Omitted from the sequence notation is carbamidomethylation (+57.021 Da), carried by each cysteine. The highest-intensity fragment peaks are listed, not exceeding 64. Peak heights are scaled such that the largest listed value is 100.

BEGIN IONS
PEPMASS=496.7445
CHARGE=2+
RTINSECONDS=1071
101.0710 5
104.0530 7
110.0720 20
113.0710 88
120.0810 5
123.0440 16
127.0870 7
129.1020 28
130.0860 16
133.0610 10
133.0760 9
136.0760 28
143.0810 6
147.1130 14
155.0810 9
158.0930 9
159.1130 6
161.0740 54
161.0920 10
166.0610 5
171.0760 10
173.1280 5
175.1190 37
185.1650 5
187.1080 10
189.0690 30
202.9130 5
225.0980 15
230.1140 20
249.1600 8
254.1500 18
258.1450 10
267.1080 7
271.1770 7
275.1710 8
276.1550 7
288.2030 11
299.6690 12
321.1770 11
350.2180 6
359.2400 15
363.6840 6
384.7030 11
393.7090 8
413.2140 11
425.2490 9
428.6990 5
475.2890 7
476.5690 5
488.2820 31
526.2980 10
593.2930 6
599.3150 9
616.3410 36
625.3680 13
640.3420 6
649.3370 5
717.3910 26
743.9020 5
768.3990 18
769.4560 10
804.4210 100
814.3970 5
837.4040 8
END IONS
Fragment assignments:
175.1190	y1
288.2030	y2
359.2400	y3
488.2820	y4
616.3410	y5
717.3910	y6
804.4210	y7
189.0690	b2
158.0930	y1-NH3
271.1770	y2-NH3
599.3150	y5-NH3
299.6690	y5-H2O++
393.7090	y7-H2O++
161.0740	a2
230.1140	int. TQ
101.0710	immonium Q
104.0530	immonium M
ID: GMSTQEAIR
Confidence in the match: 0.99
Molecular formula: C39H69N13O15S
Calculated monoisotopic mass: 991.4757 Da
Explained intensity: 44%
Organism: Mycobacterium tuberculosis
Measured neutral mass: 991.474 Da

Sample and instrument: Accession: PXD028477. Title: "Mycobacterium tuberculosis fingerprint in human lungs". Species in the dataset: Homo sapiens and Mycobacterium tuberculosis H37Rv. Sample details: material: exhaled breath condensate; extract: total protein, trypsin digest. The peptides result from digestion with trypsin. These spectra were measured on Q Exactive HF-X.